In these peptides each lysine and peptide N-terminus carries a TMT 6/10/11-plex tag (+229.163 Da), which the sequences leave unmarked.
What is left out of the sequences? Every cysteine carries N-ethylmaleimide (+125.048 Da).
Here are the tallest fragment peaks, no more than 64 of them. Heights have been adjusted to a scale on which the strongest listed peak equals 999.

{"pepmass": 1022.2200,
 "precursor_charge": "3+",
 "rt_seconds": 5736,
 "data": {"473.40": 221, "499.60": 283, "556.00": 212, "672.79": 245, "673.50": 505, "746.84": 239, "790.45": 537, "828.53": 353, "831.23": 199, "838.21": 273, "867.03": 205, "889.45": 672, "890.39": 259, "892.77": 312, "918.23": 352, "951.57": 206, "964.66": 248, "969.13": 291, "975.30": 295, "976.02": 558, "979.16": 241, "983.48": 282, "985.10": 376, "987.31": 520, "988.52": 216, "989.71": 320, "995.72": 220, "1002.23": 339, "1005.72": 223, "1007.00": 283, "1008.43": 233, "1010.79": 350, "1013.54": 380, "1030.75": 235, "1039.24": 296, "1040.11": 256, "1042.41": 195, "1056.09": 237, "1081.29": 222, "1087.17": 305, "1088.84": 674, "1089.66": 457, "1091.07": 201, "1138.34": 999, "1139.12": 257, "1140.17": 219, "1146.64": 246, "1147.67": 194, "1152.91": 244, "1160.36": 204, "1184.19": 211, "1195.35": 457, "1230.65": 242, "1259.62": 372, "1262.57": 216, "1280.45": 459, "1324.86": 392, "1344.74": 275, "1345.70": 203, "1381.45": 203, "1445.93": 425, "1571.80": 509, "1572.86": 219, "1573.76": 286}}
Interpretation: EKPLALYAFS[Formyl]NNNQVVNQMLER
How sure: favoured
Alternatives: none found
Identified fragments: 499.60: b5 2+, 556.00: b6 2+, 672.79: y11 2+ or b8 2+, 746.84: b9 2+, 790.45: y6, 889.45: y7, 890.39: y7 13C, 918.23: b12 2+, 969.13: y16-H2O 2+, 975.30: b13 2+, 1039.24: b14 2+, 1088.84: b15 2+, 1138.34: b16 2+, 1195.35: b17 2+, 1230.65: y10, 1259.62: b18 2+, 1324.86: b19 2+, 1344.74: y11 or b8, 1381.45: b20 2+, 1445.93: b21 2+, 1573.76: y13

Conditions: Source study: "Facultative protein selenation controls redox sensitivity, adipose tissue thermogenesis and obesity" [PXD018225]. Biological source: Mus musculus. The protease used was trypsin. Fragment spectra were generated by CID and measured on LTQ Orbitrap Velos. Fragment tolerance: 0.5 m/z.